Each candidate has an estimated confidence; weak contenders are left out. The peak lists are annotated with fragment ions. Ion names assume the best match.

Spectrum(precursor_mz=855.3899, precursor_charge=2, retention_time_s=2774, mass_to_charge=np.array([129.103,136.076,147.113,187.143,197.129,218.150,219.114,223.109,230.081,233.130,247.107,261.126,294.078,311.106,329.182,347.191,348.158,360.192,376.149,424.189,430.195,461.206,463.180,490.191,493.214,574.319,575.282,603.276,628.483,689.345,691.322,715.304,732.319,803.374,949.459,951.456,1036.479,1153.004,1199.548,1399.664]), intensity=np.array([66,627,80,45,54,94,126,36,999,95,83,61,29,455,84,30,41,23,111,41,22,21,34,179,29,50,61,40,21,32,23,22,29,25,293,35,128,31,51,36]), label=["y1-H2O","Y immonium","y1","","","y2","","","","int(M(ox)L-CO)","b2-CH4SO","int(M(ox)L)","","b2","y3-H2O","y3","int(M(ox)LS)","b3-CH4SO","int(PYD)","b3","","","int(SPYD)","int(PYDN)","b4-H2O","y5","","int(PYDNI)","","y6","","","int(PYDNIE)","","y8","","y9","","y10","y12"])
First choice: YM(ox)LSYSPYDNIEAK - almost certain, 99%
Modifications: oxidation on M2
Monoisotopic mass: 1708.7654 Da
Intensity explained: 64%
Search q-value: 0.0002
Observed mass: 1708.765 Da

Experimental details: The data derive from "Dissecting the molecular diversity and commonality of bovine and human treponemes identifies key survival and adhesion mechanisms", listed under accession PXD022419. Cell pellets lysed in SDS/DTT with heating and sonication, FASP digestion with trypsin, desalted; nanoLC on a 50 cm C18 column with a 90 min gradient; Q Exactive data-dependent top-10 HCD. Experimental condition: organism: Treponema pedis; material: cell pellet. Proteins were subjected to digestion with trypsin. Acquisition was done on Q Exactive.